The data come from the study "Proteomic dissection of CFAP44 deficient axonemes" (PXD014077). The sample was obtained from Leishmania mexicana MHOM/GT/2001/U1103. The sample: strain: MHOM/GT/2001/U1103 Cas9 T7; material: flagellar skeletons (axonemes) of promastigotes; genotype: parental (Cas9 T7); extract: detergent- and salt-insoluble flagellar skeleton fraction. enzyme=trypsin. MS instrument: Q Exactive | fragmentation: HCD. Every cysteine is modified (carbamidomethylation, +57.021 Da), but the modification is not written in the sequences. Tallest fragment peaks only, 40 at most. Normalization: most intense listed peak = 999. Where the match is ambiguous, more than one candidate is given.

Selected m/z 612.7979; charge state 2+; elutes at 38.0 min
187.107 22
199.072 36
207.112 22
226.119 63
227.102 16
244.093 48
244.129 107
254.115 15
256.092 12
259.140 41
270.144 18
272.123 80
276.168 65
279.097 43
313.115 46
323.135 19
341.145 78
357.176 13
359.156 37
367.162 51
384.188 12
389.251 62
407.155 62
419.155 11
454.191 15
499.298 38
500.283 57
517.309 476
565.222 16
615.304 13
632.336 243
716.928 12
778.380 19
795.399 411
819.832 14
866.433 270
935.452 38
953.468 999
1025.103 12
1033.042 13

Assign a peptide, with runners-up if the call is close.
DGVSAYDQLTR [0.99]

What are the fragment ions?
187.107 (int. VS), 244.093 (int. DQ), 244.129 (a3), 254.115 (b3-H2O), 259.140 (y2-NH3), 272.123 (b3), 276.168 (y2), 279.097 (int. YD), 341.145 (b4-H2O), 357.176 (int. DQL), 359.156 (b4), 389.251 (y3), 407.155 (int. YDQ), 499.298 (y4-H2O), 500.283 (y4-NH3), 517.309 (y4), 615.304 (y5-NH3), 632.336 (y5), 795.399 (y6), 866.433 (y7), 935.452 (y8-H2O), 953.468 (y8)

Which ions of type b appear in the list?
b3 and b4.

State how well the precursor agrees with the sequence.
Referenced to the computed m/z of 612.7964, the error is +2.5 ppm.

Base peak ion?
Assignment for m/z 953.468: y8, i.e. the last 8 residues (SAYDQLTR), charge 1+.

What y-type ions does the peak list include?
y2, y3, y4, y5, y6, y7 and y8.